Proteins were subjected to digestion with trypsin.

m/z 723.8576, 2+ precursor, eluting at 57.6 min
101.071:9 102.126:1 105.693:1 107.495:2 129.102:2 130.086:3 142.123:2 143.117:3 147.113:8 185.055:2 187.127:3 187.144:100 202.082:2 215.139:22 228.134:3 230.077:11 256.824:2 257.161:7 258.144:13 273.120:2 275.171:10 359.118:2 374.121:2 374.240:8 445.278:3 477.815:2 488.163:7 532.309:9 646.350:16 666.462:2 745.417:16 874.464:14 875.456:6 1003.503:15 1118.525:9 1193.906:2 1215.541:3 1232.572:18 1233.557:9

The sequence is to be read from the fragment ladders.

With m/z 723.8576 and charge 2+, the precursor has a neutral mass of 1445.701 Da.

Take water plus a proton (19.018) as the start and read the y series from the C-terminus:
y1 147.113: +128.095 = K
y2 275.171: +128.058 = Q
y3 374.240: +99.069 = V
y4 445.278: +71.038 = A
y5 532.309: +87.031 = S
y6 646.350: +114.041 = N
y7 745.417: +99.067 = V
y8 874.464: +129.047 = E
y9 1003.503: +129.039 = E
y10 1118.525: +115.022 = D
y11 1232.572: +114.047 = N
Final y -> MH+: 214.14 = a gap that may be L/I + T (this step gives no order)

From these steps alone: [gap 214.14]NDEEVNSAVQK.

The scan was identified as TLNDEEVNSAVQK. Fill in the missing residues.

214.14: TL, 214.132 by calculation
Peptide mass: 1445.700 Da (calculated).

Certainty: 99%
Labelled peaks: 101.071 (immonium Q) | 129.102 (y1-H2O) | 130.086 (y1-NH3) | 147.113 (y1) | 187.144 (a2) | 202.082 (internal NS) | 215.139 (b2) | 228.134 (internal LN) | 230.077 (internal ND) | 257.161 (y2-H2O) | 258.144 (y2-NH3) | 273.120 (internal NSA) | 275.171 (y2) | 359.118 (internal NDE) | 374.121 (internal DEE) | 374.240 (y3) | 445.278 (y4) | 488.163 (internal NDEE) | 532.309 (y5) | 646.350 (y6) | 745.417 (y7) | 874.464 (y8) | 1003.503 (y9) | 1118.525 (y10) | 1215.541 (y11-NH3) | 1232.572 (y11)